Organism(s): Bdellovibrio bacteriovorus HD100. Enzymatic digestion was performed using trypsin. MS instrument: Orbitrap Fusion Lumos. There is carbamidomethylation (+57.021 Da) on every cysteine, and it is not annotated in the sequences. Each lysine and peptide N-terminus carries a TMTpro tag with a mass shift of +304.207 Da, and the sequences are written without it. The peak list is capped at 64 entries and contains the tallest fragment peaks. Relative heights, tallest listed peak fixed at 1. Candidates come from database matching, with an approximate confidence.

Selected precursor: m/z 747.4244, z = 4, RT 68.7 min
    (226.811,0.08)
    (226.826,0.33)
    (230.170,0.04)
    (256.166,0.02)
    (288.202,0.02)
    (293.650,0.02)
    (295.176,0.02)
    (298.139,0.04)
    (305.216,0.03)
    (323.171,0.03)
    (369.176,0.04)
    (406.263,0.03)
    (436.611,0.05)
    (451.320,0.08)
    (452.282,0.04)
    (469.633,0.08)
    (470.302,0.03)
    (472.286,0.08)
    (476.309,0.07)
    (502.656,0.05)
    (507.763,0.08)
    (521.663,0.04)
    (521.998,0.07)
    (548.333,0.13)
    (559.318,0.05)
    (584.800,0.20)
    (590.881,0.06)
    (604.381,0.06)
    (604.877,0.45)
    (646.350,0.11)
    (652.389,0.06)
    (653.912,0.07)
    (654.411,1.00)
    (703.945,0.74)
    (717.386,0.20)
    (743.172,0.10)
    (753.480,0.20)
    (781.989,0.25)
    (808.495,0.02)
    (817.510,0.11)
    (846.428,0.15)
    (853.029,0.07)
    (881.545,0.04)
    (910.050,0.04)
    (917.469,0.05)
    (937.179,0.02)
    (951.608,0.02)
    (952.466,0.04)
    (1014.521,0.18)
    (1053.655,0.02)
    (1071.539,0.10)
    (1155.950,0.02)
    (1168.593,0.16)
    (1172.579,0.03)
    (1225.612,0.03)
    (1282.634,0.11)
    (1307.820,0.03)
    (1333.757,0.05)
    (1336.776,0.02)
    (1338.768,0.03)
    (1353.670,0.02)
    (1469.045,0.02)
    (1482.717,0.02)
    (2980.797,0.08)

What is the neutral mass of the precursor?
First m/z − 1.00728, then × 4: 2985.668 Da.

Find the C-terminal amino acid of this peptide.
R (arginine).

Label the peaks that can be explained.
  472.29 y4
  559.32 y5
  646.35 y6
  717.39 y7
  846.43 y8
  917.47 y9
  1014.52 y10
  507.76 y10²⁺
  1071.54 y11
  1168.59 y12
  584.80 y12²⁺
  1225.61 y13
  1282.63 y14
  1353.67 y15
  951.61 b3
  476.31 b3²⁺
  548.33 b5²⁺
  604.88 b6²⁺
  1307.82 b7
  654.41 b7²⁺
  703.95 b8²⁺
  753.48 b9²⁺
  781.99 b10²⁺
  817.51 b11²⁺
  853.03 b12²⁺
  881.55 b13²⁺
  910.05 b14²⁺
  743.17 precursor-NH3⁴⁺
  256.17 int(VVG)
  298.14 int(PAE)
  323.17 int(PGPA)
  369.18 int(PAEA)
  305.22 whole tag

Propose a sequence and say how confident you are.
KVDSGLVVVGAAGGPGPAEASSPLSR
Confidence: confident

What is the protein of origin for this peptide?
Uncharacterized protein (Bd2388, Q6MKK0), residues 150 to 175.

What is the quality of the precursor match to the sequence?
Calculation gives m/z 747.4259, hence an error of -2.0 ppm.

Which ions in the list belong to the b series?
b3, b5, b6, b7, b8, b9, b10, b11, b12, b13 and b14.

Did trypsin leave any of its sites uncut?
The chain stayed uncut after K1, which makes 1.